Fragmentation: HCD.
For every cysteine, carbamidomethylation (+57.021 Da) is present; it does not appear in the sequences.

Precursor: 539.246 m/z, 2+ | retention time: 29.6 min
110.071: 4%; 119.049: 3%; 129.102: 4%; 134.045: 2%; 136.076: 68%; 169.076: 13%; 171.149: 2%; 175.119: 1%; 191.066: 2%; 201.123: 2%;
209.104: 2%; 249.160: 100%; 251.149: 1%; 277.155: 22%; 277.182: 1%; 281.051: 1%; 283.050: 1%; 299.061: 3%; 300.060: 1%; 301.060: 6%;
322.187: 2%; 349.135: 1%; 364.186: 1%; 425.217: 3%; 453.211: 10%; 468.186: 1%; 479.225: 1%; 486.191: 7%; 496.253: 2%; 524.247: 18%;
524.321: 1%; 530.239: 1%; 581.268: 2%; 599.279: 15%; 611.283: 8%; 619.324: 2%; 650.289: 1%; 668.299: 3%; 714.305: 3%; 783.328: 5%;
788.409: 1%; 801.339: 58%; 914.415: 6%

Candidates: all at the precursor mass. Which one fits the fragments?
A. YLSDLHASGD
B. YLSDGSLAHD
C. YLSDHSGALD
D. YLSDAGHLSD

Answer: A
A count of matched b and y ions gives 10 for A, 7 for B, 7 for C and 7 for D.

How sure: high
Fragment matches: 134.045 -> y1+, 191.066 -> y2+, 349.135 -> y4+, 486.191 -> y5+, 599.279 -> y6+, 714.305 -> y7+, 801.339 -> y8+, 914.415 -> y9+, 277.155 -> b2+, 364.186 -> b3+, 468.186 -> y5-H2O+, 581.268 -> y6-H2O+, 783.328 -> y8-H2O+, 249.160 -> a2+, 530.239 -> p-H2O++, 201.123 -> internal LS, 209.104 -> internal HA, 251.149 -> internal LH, 322.187 -> internal LHA, 453.211 -> internal SDLH, 110.071 -> imm H, 136.076 -> imm Y